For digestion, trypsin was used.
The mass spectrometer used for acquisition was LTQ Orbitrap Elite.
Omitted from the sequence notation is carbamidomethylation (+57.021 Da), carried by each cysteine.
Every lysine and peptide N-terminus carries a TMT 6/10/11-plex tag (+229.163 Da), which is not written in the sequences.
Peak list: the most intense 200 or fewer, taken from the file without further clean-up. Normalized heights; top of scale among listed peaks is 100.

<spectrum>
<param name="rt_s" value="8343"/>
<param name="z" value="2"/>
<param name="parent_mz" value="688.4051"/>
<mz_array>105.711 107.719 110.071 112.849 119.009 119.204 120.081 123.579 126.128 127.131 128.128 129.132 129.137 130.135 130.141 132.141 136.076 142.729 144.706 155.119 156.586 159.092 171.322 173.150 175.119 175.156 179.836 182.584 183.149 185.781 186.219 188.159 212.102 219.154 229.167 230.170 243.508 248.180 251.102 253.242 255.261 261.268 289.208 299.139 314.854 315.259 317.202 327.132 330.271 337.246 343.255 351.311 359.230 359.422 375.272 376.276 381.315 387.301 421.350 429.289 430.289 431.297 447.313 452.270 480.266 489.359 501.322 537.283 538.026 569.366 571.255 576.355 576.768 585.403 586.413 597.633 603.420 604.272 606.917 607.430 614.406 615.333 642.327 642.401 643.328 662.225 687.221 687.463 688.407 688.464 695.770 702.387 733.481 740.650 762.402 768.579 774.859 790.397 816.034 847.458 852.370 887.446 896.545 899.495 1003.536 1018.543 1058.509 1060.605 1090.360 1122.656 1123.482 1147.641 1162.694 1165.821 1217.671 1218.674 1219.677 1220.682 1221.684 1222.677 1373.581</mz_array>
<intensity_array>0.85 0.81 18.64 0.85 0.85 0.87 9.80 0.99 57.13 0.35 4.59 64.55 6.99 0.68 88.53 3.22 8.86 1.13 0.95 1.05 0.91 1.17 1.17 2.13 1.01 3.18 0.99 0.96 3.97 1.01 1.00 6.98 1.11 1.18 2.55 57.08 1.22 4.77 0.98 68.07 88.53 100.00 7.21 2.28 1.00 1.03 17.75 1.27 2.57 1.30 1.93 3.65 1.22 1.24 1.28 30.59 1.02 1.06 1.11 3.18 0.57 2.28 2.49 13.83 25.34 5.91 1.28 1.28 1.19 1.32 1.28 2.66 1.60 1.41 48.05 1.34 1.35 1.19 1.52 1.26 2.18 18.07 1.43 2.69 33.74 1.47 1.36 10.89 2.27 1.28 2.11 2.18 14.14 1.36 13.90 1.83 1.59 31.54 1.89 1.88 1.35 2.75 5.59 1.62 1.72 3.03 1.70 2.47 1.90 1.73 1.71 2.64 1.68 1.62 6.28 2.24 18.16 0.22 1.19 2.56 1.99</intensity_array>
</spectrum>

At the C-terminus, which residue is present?
Residue: lysine (K).

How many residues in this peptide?
Length: 7 residues.

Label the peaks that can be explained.
immonium F at 120.081; reporter ion at 126.128; reporter ion at 127.131; reporter ion at 128.128; reporter ion at 129.132; reporter ion at 129.137; reporter ion at 130.135; reporter ion at 130.141; immonium Y at 136.076; whole tag at 230.170; a1 at 289.208; b1 at 317.202; y1 at 376.276; a2 at 452.270; b2 at 480.266; y2 at 489.359; YYFP internal at 571.255; y3 at 586.413; a3 at 615.333; b3 at 643.328; precursor^2 at 688.407; y4 at 733.481; a4 at 762.402; b4 at 790.397; b5 at 887.446; y5 at 896.545

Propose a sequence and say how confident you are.
SYYFPIK
Certainty: 85%
Other contenders: SYYFPLK (15%)
The sequence fits with Ile and with Leu.

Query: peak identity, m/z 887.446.
The peak at m/z 887.446 is b5: the first 5 residues (SYYFP), charge 1+.

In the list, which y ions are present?
y1, y2, y3, y4 and y5.

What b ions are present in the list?
b1, b2, b3, b4 and b5.